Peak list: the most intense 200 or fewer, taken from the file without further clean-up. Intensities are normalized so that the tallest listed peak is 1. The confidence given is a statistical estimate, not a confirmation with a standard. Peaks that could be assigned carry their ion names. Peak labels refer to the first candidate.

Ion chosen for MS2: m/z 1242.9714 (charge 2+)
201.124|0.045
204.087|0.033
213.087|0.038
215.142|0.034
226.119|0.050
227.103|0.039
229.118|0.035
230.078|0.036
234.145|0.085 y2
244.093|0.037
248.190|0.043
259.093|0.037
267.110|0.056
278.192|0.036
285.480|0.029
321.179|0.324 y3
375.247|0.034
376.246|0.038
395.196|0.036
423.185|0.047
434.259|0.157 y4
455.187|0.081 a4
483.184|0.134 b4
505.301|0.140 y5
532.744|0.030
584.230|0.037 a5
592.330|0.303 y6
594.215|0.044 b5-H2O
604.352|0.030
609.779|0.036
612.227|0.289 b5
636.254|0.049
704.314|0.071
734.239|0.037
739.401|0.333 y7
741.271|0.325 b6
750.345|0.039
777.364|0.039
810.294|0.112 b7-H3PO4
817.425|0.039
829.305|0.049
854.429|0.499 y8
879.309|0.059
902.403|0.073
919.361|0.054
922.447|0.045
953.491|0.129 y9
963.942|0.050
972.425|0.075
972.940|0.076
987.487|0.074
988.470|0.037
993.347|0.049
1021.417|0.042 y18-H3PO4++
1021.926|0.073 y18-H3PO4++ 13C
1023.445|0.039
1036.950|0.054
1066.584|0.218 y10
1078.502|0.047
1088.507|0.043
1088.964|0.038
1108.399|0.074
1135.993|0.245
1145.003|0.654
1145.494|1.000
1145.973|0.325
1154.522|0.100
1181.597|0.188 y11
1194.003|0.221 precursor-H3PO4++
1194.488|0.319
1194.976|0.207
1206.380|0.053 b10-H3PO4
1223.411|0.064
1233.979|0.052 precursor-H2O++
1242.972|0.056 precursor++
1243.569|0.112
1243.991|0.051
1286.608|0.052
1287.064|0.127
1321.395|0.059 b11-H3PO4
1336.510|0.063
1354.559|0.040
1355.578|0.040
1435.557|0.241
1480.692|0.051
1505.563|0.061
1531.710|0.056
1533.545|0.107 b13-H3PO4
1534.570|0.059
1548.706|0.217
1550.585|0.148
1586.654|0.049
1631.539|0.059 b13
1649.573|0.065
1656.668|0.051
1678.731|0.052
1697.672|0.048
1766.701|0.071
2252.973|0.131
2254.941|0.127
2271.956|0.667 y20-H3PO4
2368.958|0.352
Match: DTEHEES(+79.97)S(+79.97)NDDLVDFSALSSK
Confidence in the match: 99%
Modifications: phosphorylation on S7 and phosphorylation on S8 | Molecular formula: C95H147N25O49P2 | Calculated monoisotopic mass: 2483.9255 Da | Precursor mass error: +1.1 ppm | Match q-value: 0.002 | Source protein: Zinc finger protein castor homolog 1 (CASZ1, Q86V15) | Measured neutral mass: 2483.928 Da

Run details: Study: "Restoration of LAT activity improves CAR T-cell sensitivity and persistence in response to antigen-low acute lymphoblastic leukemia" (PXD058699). Sample from Homo sapiens. Proteolysis was carried out with trypsin. Mass spectrometer used: Q Exactive HF-X. Multiply charged fragments may be listed at their singly charged m/z, since the data were charge-deconvoluted.